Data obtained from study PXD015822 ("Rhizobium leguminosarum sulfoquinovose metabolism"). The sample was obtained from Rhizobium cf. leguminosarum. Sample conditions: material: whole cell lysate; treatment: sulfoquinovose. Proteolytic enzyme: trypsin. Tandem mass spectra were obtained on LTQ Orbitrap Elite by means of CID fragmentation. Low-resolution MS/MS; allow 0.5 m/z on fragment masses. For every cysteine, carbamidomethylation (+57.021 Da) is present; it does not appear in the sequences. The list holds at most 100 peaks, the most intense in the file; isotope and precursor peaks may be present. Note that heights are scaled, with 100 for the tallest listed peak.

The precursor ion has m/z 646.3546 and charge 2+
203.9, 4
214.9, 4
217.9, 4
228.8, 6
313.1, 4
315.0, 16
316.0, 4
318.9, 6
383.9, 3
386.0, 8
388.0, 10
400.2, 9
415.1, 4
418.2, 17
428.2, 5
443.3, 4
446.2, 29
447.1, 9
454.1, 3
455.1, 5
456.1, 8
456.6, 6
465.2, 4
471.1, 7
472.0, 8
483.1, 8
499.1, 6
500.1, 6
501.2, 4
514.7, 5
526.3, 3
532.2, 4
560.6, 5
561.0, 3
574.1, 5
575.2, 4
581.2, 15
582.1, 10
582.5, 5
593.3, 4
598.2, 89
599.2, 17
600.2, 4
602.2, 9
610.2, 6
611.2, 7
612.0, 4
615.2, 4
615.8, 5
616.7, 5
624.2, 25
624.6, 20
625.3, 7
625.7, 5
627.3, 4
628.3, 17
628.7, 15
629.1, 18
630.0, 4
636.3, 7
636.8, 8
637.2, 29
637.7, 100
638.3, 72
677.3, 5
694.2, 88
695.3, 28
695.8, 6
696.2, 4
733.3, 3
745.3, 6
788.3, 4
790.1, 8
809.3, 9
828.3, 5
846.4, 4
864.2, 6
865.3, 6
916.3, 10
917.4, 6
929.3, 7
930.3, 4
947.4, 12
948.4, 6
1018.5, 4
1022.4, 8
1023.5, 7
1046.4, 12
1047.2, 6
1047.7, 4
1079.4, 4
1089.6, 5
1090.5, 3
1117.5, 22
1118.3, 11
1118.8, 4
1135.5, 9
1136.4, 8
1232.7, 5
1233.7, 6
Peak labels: 446.2: y4+, 694.2: y6+ +FT, 809.3: y7+ +D, 1022.4: y9+ +NV, 1135.5: y10+ +L, 483.1: b4+, 598.2: b5+ +D, 745.3: b6+ +F, 846.4: b7+ +T, 947.4: b8+ +T, 1046.4: b9+ +V, 1117.5: b10+ +A, 428.2: y4-H2O+, 677.3: y6-NH3+, 465.2: b4-H2O+, 581.2: b5-NH3+, 828.3: b7-H2O+, 929.3: b8-H2O+, 1018.5: a9+, 637.2: precursor-H2O++, 638.3: precursor-NH3++, 447.1: y4+ isotope, 599.2: b5+ isotope, 695.3: y6+ isotope, 948.4: b8+ isotope, 1047.2: b9+ isotope, 1118.3: b10+ isotope, 1136.4: y10+ isotope
Best hit: RLNVDFTTVAR - 90%
PTMs: none
Mass error: -7.6 ppm
Backbone bonds with an ion: 9 of 10
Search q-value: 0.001
Precursor neutral mass: 1290.695 Da
Order taken from the database: N3-V4